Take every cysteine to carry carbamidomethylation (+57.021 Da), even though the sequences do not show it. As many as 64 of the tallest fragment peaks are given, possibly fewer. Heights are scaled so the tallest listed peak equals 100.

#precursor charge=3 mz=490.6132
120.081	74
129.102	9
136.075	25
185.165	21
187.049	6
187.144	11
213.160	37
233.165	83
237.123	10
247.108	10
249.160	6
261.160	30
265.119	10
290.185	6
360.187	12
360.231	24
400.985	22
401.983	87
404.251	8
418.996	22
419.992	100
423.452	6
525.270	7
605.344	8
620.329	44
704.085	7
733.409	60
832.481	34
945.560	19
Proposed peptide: FLYTLVITDKEK
Estimated confidence: 99%
Mods: none
Monoisotopic mass: 1468.8177 Da
Matched intensity: 61%
Observed mass: 1468.818 Da
Order not shown by the fragments: F1-L2, Y3-T4, T8-D9, K10-K12
Peak labels: immonium F = 120.081 | y1-H2O = 129.102 | immonium Y = 136.075 | internal LV-CO = 185.165 | internal LV = 213.160 | a2 = 233.165 | internal YT-CO = 237.123 | internal YT-H2O = 247.108 | b2 = 261.160 | internal YT = 265.119 | y3 = 404.251 | b4 = 525.270 | y10²⁺ = 605.344 | y5 = 620.329 | y6 = 733.409 | y7 = 832.481 | y8 = 945.560

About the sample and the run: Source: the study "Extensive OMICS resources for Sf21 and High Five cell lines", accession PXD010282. The study's record names Spodoptera frugiperda and Trichoplusia ni. Recorded for this sample: strain: High Five; material: cells; extract: tryptic peptides, high pH reversed-phase prefractionated; method: MaxQuant Andromeda peak list, HCD FTMS. The protein sample was treated with trypsin for digestion. Where isotope peaks gave a fragment's charge, it was converted to its singly charged m/z.